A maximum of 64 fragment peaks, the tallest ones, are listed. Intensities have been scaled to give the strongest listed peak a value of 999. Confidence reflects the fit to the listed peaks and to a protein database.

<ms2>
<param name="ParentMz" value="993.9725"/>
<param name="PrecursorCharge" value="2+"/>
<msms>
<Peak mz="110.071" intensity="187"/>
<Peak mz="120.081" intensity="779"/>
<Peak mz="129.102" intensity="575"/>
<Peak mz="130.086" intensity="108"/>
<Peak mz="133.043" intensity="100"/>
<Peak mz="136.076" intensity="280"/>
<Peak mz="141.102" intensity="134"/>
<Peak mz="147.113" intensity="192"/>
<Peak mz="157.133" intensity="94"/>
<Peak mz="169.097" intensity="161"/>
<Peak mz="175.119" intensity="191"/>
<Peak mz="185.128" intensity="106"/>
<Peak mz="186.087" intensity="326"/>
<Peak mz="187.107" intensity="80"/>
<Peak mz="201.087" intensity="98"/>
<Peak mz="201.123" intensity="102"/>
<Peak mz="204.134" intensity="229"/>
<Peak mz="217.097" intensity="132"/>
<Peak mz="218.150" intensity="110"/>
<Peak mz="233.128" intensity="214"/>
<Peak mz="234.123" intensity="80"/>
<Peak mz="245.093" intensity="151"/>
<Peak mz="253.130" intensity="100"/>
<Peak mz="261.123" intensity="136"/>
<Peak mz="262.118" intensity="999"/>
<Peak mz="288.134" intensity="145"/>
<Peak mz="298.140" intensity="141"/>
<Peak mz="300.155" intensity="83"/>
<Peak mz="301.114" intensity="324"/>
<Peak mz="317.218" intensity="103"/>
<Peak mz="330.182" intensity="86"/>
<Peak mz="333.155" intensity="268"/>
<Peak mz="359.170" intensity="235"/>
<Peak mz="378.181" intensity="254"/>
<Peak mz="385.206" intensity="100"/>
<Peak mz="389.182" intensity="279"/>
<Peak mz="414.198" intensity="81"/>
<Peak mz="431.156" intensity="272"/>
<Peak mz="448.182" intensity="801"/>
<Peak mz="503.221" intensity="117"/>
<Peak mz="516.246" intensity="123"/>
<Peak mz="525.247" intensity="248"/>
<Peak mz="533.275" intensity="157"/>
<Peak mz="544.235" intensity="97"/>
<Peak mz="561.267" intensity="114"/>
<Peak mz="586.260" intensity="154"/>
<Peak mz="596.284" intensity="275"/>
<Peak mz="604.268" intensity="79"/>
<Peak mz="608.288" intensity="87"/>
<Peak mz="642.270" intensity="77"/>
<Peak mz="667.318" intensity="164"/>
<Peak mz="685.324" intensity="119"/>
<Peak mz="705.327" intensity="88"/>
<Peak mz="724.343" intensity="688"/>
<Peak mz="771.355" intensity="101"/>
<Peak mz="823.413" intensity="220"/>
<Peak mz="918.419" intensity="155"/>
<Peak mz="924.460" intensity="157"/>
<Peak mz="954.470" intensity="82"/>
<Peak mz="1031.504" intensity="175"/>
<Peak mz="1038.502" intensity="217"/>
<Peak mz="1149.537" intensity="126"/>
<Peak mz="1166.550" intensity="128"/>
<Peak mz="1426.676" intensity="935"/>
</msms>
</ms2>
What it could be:
  FNADIPYQNTVGAAFC(cam)AK, probability 99%
PTMs: carbamidomethylation on C16 | Formula: C89H131N23O27S | Precursor mass error: -0.1 ppm | Matched intensity: 75% | Cleavages seen: 15 of 17 | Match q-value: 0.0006 | Neutral mass: 1985.930 Da | Residues whose order the peaks leave open: F1-N2, P6-Y7
Peak assignments:
mz,ion
262.12,b2
1426.68,y13
448.18,b4
120.08,F immonium
724.34,y7
129.10,y1-H2O
186.09,internal-NA
301.11,internal-NAD
136.08,Y immonium
389.18,internal-PYQ
596.28,y5
431.16,b4-NH3
333.16,b3
378.18,y3
525.25,y4
823.41,y8
1038.50,y10
233.13,internal-PY-CO
147.11,y1
667.32,y6
533.28,a5
924.46,y9
245.09,b2-NH3
261.12,internal-PY
1166.55,y11
1149.54,y11-NH3
503.22,internal-PYQN
561.27,b5
218.15,y2
130.09,y1-NH3
201.12,y2-NH3
133.04,C(cam) immonium
544.24,b5-NH3
705.33,y13-NH3++
300.16,internal-ADI
414.20,internal-NADI
234.12,a2
604.27,internal-PYQNT

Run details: The study covers Spodoptera frugiperda and Trichoplusia ni. Experimental condition: strain: Sf21; material: cells; extract: tryptic peptides, high pH reversed-phase prefractionated; method: MaxQuant Andromeda peak list, HCD FTMS. Protein cleavage by trypsin. Note that fragments of known charge are reported as if singly charged.